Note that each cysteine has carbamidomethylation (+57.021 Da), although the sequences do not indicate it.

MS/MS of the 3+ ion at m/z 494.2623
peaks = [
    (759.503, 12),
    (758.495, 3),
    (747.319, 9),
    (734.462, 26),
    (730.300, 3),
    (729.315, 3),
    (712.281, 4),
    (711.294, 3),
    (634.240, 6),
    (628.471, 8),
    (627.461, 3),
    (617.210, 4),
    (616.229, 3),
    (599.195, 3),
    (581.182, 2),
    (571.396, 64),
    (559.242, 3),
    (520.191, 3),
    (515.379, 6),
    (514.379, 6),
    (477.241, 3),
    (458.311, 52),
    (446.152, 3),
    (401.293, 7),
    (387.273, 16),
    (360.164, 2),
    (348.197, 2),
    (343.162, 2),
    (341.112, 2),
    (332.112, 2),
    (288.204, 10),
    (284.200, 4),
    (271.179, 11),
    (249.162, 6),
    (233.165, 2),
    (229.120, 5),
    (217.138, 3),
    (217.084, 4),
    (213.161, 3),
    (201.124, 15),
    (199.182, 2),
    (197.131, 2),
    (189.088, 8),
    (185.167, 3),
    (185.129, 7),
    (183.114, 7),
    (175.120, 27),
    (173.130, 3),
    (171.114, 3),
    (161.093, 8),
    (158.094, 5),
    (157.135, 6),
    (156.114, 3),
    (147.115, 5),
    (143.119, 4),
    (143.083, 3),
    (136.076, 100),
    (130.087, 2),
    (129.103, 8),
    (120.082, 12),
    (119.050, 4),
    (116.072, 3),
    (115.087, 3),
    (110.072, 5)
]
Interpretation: TSSEDNLYLAVLR (prob. 99%)
Matched intensity: 71%
Cleavages seen: 9 of 12
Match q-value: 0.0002
Precursor neutral mass: 1479.765 Da
Residues the ladder does not order: T1-S2, S3-D5
What each peak is: 136.076 (imm. Y), 571.396 (y5), 458.311 (y4), 175.120 (y1), 734.462 (y6), 387.273 (y3), 271.179 (y2-17), 288.204 (y2), 747.319 (b7), 189.088 (b2), 161.093 (a2), 185.129 (internal LA), 634.240 (b6), 157.135 (internal LA-28), 158.094 (y1-17), 617.210 (b6-17), 284.200 (internal LAV), 143.119 (internal AV-28), 217.084 (internal SE), 616.229 (b6-18), 213.161 (internal VL), 171.114 (internal AV), 520.191 (b5), 446.152 (internal SEDN), 729.315 (b7-18), 185.167 (internal VL-28), 730.300 (b7-17), 332.112 (internal SED), 343.162 (internal DNL)

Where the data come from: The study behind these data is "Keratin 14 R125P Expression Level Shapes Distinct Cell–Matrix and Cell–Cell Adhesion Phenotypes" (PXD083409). The sample was sourced from Homo sapiens. Sample details: material: integrin adhesion complexes from keratinocytes; time: 72 h culture; extract: DTBP-crosslinked integrin adhesion complex isolation, in-gel trypsin digestion. Digestion enzyme: trypsin. The data come from Q Exactive HF.